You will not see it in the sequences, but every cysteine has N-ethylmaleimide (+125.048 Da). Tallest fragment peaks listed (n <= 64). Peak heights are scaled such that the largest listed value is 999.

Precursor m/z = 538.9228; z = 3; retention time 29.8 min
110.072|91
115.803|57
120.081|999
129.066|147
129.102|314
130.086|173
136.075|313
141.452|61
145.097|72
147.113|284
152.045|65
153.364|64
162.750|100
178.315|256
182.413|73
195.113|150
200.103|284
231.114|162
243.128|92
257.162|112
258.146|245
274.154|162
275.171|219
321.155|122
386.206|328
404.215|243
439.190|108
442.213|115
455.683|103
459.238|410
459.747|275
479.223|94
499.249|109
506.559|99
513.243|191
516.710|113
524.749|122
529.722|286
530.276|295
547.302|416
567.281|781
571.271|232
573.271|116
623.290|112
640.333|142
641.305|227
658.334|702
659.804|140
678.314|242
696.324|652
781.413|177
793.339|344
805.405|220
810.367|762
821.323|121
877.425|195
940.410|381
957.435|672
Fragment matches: {"147.113": "y1", "275.171": "y2", "404.215": "y3", "567.281": "y4", "696.324": "y5", "810.367": "y6", "957.435": "y7", "479.223": "y7^2", "530.276": "b4", "658.334": "b5", "805.405": "b6", "524.749": "b8^2", "129.102": "y1-18", "130.086": "y1-17", "257.162": "y2-18", "258.146": "y2-17", "386.206": "y3-18", "678.314": "y5-18", "793.339": "y6-17", "940.410": "y7-17", "641.305": "b5-17", "321.155": "b5-17^2", "120.081": "immonium F", "136.075": "immonium Y"}
Hits:
* KWQSQFNEYEQK, probability 0.99
Chemical formula: C73H103N19O23
Theoretical neutral mass: 1613.7474 Da
Precursor error: -0.5 ppm
Bonds covered: 8 of 11
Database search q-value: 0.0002
Species: Rhodotorula toruloides
Measured neutral mass: 1613.747 Da
Residues the ladder does not order: K1-S4

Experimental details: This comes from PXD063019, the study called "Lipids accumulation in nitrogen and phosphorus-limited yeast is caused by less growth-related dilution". The study's record names Yarrowia lipolytica and Rhodotorula toruloides. Experimental condition: strain: IFO0880; material: cells; method: label-free data-dependent acquisition, Orbitrap Fusion Lumos. The peptides come from proteins digested with trypsin. Precursors were fragmented using HCD.